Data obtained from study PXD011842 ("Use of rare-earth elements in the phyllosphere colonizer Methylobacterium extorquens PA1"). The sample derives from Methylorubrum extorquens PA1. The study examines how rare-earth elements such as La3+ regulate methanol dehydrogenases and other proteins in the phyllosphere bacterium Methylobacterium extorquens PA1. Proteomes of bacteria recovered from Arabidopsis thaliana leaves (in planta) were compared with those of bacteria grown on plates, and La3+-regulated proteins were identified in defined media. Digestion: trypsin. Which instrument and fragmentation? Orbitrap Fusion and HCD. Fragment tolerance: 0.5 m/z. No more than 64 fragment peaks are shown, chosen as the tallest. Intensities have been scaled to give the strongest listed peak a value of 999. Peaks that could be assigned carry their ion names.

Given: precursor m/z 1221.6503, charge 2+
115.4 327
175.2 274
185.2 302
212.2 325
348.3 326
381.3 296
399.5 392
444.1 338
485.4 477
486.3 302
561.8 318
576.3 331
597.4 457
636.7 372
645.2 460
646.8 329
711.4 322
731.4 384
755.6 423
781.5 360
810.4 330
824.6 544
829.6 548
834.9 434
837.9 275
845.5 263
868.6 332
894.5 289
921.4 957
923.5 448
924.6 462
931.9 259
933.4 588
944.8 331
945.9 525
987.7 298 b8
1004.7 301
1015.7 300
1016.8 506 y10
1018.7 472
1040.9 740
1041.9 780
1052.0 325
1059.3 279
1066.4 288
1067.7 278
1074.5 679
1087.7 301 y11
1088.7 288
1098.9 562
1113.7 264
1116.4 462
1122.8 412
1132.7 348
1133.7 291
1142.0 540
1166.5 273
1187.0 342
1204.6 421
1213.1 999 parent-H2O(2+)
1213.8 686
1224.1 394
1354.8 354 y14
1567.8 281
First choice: TIRDMLEQTPAVAAGLETGLVEK
Certainty: highly likely, 90%
PTMs: none; Elemental formula: C105H180N28O36S; Calculated monoisotopic mass: 2441.2836 Da; Precursor error: +1.0 ppm; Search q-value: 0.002; Precursor neutral mass: 2441.286 Da